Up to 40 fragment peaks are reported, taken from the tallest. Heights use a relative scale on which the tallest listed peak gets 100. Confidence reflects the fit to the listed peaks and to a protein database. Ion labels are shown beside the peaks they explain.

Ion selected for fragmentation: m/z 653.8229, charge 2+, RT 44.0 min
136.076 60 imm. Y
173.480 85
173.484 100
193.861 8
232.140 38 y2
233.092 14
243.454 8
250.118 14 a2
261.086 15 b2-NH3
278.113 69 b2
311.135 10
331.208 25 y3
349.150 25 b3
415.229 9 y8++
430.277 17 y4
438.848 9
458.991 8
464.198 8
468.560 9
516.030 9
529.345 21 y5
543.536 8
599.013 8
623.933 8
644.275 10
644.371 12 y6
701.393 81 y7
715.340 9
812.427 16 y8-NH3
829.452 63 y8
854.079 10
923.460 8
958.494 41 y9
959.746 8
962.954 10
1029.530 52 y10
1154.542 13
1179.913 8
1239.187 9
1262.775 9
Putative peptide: YNAEQGDVVVGR, high
Modified residues: none
Formula: C55H87N17O20
Calculated mass: 1305.6313 Da
Precursor error: -0.1 ppm
Matched intensity: 59%
Backbone bonds with an ion: 9 of 11
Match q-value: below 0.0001
Organism: Chlamydomonas reinhardtii
Precursor neutral mass: 1305.631 Da
Order taken from the database: Y1-N2, G11-R12

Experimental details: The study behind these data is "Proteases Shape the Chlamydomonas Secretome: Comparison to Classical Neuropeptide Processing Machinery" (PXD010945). The analysed material came from Chlamydomonas reinhardtii. The sample: material: soluble secretome of mating gametes; extract: SDS-PAGE gel slice, tryptic digest. The protease here was trypsin. Fragmentation was carried out by HCD, with Orbitrap Fusion as the instrument.